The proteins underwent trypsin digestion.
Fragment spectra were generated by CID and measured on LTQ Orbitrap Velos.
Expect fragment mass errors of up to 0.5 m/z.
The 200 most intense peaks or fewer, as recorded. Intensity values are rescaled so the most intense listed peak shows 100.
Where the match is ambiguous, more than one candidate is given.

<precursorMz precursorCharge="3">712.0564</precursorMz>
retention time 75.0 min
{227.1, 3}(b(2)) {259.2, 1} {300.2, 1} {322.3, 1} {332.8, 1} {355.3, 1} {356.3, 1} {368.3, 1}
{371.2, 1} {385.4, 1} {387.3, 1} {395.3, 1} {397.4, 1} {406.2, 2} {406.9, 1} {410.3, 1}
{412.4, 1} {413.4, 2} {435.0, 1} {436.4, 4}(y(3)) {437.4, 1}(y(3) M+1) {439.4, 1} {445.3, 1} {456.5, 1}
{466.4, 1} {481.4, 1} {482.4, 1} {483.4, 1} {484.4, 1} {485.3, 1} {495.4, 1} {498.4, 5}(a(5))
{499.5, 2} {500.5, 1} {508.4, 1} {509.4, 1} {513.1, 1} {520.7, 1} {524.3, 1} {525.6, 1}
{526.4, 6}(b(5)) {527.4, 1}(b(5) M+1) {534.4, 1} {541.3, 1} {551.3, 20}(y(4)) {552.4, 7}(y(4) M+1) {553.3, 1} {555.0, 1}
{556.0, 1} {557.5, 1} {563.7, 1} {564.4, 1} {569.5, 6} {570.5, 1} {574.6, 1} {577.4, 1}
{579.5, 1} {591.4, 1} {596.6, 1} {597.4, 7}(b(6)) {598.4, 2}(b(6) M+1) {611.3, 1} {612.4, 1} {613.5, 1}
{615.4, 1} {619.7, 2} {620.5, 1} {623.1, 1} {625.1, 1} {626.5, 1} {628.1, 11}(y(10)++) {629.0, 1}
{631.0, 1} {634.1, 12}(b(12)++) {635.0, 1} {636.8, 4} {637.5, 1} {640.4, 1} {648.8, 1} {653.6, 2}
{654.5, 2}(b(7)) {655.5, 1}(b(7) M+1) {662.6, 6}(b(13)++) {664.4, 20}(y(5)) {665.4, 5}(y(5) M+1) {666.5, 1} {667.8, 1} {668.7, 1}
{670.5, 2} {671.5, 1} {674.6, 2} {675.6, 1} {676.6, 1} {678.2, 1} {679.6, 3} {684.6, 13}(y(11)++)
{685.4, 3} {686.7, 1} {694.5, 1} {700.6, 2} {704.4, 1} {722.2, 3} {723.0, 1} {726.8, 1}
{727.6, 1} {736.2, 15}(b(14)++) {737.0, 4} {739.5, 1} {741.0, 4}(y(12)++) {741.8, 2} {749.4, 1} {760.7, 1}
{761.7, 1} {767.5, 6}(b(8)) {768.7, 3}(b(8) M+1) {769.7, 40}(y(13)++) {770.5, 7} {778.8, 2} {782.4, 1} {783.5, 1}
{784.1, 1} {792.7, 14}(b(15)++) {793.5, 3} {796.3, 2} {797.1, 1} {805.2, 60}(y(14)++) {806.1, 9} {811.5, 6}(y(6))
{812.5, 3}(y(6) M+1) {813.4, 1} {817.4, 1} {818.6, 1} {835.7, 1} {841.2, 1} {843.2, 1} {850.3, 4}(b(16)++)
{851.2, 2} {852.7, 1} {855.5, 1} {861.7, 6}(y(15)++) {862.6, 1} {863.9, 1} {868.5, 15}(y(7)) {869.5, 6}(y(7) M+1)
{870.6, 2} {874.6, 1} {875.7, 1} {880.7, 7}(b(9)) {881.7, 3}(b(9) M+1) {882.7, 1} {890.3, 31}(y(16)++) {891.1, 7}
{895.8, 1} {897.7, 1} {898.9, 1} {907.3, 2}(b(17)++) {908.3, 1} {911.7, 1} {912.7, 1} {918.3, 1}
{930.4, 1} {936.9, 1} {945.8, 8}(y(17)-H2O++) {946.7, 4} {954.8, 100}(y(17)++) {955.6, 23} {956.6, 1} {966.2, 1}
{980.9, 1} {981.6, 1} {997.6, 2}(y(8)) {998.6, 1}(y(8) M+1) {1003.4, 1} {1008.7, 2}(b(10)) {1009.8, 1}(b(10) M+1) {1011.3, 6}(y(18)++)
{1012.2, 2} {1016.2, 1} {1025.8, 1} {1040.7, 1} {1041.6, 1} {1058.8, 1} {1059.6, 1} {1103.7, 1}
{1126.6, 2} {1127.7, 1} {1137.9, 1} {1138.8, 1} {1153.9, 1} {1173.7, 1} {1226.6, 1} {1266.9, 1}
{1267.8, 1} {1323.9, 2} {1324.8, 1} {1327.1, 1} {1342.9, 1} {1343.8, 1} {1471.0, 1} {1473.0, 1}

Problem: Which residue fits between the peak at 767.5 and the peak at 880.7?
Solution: Measured gap 113.2 versus residue mass 113.1: a match to leucine or isoleucine (L/I).

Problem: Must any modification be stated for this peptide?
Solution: No modifications to list.

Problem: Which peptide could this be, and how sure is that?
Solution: LLEGIAGILKEEGFIDNFR (prob. 99%)

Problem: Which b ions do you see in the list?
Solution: b2, b5, b6, b7, b8, b9, b10, b12, b13, b14, b15, b16 and b17.

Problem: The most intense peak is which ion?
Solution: The identity of the m/z 954.8 peak is y(17)++: the last 17 residues (EGIAGILKEEGFIDNFR), charge 2+.